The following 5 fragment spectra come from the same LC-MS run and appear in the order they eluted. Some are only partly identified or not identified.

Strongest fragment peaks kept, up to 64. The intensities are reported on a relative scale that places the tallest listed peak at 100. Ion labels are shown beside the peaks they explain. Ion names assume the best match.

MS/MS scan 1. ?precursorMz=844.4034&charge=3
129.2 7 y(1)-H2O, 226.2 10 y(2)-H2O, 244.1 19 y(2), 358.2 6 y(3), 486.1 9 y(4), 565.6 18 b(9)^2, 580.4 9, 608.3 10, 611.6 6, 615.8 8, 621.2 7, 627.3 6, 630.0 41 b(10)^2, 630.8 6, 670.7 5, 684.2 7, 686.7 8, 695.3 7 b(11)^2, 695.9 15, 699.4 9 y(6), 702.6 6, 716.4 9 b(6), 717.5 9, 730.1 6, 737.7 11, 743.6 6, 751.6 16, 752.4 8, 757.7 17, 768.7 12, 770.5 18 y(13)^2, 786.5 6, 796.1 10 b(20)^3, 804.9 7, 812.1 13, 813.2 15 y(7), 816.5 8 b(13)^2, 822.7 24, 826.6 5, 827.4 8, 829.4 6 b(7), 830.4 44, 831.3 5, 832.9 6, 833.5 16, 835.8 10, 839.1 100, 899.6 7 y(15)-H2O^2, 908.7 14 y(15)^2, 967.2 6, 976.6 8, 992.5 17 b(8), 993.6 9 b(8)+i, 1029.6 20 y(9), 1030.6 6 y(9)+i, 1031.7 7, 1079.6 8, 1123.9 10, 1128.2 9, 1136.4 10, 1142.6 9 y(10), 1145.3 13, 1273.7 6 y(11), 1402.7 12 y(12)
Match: [Carbamyl]-TREGNDLYHEMIESNVNKNPK (60%)

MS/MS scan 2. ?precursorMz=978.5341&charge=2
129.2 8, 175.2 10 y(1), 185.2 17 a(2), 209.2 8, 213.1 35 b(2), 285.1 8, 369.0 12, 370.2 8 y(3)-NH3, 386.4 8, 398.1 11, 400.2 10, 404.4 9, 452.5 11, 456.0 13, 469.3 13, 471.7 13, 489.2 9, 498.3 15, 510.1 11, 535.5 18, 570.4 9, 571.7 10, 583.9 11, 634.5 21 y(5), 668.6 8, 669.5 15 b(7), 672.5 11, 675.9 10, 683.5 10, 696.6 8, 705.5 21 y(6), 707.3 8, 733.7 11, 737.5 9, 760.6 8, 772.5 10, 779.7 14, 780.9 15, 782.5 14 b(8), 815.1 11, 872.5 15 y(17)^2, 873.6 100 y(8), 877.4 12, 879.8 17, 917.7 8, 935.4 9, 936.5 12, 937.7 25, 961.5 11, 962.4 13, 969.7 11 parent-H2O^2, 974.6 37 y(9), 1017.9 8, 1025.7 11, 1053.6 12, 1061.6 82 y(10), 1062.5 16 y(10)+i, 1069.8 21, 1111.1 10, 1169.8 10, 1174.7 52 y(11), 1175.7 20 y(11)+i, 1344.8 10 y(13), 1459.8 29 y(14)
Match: VLVGQN[Deamidated]GLLSTPAASC[Carbamidomethyl]VIR (95%)
Formula: C84H146N24O27S | Bond coverage: 11 of 18

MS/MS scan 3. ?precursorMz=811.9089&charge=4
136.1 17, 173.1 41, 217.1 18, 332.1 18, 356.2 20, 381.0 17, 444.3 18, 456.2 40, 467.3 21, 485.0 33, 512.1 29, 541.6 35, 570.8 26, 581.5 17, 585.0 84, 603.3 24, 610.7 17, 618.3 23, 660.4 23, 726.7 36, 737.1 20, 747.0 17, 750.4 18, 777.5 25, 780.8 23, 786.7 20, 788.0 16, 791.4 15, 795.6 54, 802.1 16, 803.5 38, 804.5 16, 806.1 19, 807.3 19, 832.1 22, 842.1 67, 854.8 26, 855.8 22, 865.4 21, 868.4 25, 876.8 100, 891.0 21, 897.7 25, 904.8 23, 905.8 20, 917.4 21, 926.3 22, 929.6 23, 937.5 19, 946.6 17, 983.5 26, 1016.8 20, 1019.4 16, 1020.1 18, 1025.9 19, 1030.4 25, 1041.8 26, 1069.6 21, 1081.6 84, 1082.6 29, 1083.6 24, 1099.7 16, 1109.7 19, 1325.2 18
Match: no peptide assigned

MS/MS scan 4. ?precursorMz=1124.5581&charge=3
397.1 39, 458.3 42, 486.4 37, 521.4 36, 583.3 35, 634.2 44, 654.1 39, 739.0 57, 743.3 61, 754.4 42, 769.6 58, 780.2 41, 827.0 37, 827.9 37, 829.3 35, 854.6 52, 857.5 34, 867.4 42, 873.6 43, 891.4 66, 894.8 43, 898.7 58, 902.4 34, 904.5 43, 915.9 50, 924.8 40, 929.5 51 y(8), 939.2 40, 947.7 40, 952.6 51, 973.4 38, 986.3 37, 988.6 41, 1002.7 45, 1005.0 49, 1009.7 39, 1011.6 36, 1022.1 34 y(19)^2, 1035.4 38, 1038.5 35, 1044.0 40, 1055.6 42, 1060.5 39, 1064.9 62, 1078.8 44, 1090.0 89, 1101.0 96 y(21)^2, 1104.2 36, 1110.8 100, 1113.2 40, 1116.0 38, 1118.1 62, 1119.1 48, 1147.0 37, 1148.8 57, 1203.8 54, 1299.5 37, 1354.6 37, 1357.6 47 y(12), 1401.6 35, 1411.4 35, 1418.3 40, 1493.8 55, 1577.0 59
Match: [Carbamyl]-KVASSEEVAQVGTISANGDKEIGEMIAHAMQK (25%)

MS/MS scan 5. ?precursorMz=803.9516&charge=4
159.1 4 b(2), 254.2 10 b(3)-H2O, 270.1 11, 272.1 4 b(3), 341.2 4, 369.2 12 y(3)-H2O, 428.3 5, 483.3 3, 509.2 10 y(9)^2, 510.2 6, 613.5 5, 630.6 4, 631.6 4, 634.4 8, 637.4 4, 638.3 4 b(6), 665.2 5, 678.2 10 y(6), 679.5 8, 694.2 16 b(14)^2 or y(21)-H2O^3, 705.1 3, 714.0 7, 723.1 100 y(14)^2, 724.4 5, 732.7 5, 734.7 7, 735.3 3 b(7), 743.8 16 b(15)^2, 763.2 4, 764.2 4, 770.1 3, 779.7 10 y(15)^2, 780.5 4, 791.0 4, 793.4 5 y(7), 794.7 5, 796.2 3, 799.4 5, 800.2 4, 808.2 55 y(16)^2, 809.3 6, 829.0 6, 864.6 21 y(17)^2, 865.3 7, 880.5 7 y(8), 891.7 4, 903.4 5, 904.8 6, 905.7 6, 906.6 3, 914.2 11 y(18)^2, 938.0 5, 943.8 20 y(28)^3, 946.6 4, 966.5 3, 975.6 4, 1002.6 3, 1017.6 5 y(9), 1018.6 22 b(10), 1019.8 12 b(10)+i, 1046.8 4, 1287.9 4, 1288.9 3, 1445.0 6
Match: GTLLPRPGILPGDVVLGLPSSGVHSN[Deamidated]GFSLVR (90%)
Formula: C145H238N40O42 | Bond coverage: 15 of 31 | Species: Methylorubrum extorquens

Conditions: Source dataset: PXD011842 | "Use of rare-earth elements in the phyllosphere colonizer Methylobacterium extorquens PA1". Sample species: Methylorubrum extorquens PA1. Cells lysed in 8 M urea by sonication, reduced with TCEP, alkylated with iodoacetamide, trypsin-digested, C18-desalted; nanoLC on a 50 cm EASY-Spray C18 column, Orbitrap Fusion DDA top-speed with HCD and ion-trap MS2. Sample conditions: strain: PA1; material: bacterial cells. Proteolysis was carried out with trypsin. Instrument: Orbitrap Fusion (fragmentation by HCD). Fragment masses are of low resolution, good to about 0.5 m/z.